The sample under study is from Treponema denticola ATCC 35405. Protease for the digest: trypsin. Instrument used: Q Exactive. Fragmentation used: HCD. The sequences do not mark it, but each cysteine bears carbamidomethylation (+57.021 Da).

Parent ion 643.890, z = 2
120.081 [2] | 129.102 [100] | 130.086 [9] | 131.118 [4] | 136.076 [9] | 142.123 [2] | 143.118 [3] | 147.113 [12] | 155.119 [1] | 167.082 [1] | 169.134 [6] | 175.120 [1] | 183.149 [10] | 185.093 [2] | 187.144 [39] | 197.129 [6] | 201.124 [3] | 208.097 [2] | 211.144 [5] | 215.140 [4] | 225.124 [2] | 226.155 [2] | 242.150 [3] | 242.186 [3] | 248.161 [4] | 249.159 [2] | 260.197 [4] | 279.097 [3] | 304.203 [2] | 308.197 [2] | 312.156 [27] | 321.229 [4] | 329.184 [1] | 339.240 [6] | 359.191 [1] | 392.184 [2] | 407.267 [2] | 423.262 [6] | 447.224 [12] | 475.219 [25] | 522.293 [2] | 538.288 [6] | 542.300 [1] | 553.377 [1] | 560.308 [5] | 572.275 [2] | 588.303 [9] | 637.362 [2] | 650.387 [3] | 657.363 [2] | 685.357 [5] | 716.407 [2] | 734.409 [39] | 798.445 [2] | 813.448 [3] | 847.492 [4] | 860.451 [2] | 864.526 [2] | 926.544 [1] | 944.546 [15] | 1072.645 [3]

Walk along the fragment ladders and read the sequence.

Since the precursor at m/z 643.890 has charge 2+, its neutral mass is 1285.765 Da.

y series, read from the C-terminus, beginning at water plus a proton (19.018):
y1 147.113: +128.095 = K
y2 260.197: +113.084 = L/I
y3 423.262: +163.065 = Y
y4 538.288: +115.026 = D
y5 637.362: +99.074 = V
y6 734.409: +97.047 = P
y7 847.492: +113.083 = L/I
y8 944.546: +97.054 = P
y9 1072.645: +128.099 = K
From the final y ion to the full peptide (MH+): 214.13 = maybe L/I + T; order not shown

The b ions, taken from the N-terminus, build up from a proton (1.007):
b2 215.140: +214.133 = maybe L/I + T; order not shown
b? 553.377: +338.237 = residues left unassigned
b? 864.526: +311.149 = residues left unassigned
Gap between the last b ion and the whole peptide (MH+, less water): 404.24 = residues left unassigned

What the steps support is [214.133 Da]KPLPVDYLK; they leave the rest open. Read L as L or I.

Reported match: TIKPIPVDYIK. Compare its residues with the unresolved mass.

Gap 214.133 -> TI (214.132)
The peptide's calculated mass is 1285.765 Da.

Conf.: 99%
Annotation: y1 = 147.113, y2 = 260.197, y3 = 423.262, y4 = 538.288, y5 = 637.362, y6 = 734.409, y7 = 847.492, y8 = 944.546, y9 = 1072.645, b2 = 215.140, b5 = 553.377, b8 = 864.526, y1-H2O = 129.102, y1-NH3 = 130.086, y2-H2O = 242.186, y6-H2O = 716.407, y6-NH3^2 = 359.191, y8-H2O = 926.544, b2-H2O = 197.129, a2 = 187.144, int PIP = 308.197, int PVD = 312.156, int IKP = 339.240, int DYI = 392.184, int PIPV = 407.267, int PVDY = 475.219, int PIPVD = 522.293, int PVDYI = 588.303, int PIPVDY = 685.357, imm Y = 136.076